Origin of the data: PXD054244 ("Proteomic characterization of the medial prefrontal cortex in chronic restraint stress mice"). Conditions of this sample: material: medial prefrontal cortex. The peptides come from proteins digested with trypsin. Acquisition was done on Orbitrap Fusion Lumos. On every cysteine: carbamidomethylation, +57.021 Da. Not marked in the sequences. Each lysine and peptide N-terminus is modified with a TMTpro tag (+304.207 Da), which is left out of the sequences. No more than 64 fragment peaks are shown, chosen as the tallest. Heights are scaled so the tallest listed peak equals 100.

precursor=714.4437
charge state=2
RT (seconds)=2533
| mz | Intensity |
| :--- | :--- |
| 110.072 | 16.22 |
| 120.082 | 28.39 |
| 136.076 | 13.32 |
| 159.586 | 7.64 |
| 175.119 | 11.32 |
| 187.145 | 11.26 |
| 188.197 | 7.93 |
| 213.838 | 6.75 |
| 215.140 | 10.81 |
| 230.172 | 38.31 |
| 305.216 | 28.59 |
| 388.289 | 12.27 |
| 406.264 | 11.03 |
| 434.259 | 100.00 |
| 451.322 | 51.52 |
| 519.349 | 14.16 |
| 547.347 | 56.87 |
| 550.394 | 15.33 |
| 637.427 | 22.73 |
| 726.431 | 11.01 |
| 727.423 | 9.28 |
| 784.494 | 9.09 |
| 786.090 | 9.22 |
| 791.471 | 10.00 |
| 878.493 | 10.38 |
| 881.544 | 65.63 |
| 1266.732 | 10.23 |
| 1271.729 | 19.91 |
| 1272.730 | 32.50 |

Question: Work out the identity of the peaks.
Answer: 451.322 y1, 550.394 y2, 637.427 y3, 784.494 y4, 881.544 y5, 434.259 b1, 547.347 b2, 791.471 b4, 878.493 b5, 406.264 a1, 519.349 a2, 120.082 Imm-F, 305.216 cleaved tag

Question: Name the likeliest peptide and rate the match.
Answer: EIPFSVK (99%)

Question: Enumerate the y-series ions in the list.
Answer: y1, y2, y3, y4 and y5.